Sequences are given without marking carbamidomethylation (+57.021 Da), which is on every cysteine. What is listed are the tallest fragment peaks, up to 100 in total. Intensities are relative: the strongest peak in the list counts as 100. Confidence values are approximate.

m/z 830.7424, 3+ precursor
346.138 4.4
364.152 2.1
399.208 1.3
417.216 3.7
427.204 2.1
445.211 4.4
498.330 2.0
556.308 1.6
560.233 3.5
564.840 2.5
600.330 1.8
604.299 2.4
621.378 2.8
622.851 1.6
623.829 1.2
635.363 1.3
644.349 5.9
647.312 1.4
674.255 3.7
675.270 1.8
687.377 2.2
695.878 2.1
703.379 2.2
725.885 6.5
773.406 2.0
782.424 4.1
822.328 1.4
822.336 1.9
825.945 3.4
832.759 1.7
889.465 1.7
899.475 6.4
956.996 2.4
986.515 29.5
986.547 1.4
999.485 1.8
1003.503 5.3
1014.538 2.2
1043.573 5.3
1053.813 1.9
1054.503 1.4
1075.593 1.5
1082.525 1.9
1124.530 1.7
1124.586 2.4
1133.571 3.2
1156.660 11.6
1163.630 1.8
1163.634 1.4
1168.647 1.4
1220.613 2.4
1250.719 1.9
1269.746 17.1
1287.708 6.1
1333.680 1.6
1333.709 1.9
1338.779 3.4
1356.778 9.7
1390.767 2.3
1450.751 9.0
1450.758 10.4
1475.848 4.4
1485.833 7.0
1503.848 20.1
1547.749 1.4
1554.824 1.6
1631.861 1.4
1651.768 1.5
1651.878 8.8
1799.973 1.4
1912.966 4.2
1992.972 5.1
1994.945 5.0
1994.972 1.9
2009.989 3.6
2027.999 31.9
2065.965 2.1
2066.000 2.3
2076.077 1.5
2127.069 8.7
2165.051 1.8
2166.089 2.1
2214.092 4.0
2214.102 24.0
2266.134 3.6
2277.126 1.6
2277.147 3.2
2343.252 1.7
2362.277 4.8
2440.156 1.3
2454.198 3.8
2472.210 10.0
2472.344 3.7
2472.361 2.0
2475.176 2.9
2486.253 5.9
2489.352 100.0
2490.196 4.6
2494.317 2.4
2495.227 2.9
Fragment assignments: 1287.708 -> y11 | 644.349 -> y11^2 | 1450.758 -> y12 | 725.885 -> y12^2 | 782.424 -> y13^2 | 825.945 -> y14^2 | 899.475 -> y15^2 | 1912.966 -> y16 | 956.996 -> y16^2 | 2027.999 -> y17 | 2127.069 -> y18 | 2214.092 -> y19 | 364.152 -> b3 | 773.406 -> y13-H2O^2 | 2009.989 -> y17-H2O | 346.138 -> b3-H2O | 445.211 -> b4-H2O | 560.233 -> b5-H2O | 675.270 -> b6-H2O | 822.328 -> b7-H2O | 2490.196 -> prec
Possible peptides:
  EFSVDDFSLYPNPAKN[Deamidated]ELYLK (likely)
  EFSVDDFSLYPN[Deamidated]PAKNELYLK (unlikely)
Same sequence; the site is what is uncertain.
Measured neutral mass: 2489.205 Da

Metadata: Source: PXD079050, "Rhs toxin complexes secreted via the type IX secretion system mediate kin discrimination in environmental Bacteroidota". The sample originates from Chryseobacterium nematophagum. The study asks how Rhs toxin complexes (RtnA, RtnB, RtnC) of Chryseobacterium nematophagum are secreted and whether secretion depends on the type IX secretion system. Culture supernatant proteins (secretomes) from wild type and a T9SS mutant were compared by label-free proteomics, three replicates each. Peptides were generated by digestion with trypsin. The mass spectrometer used for acquisition was timsTOF HT.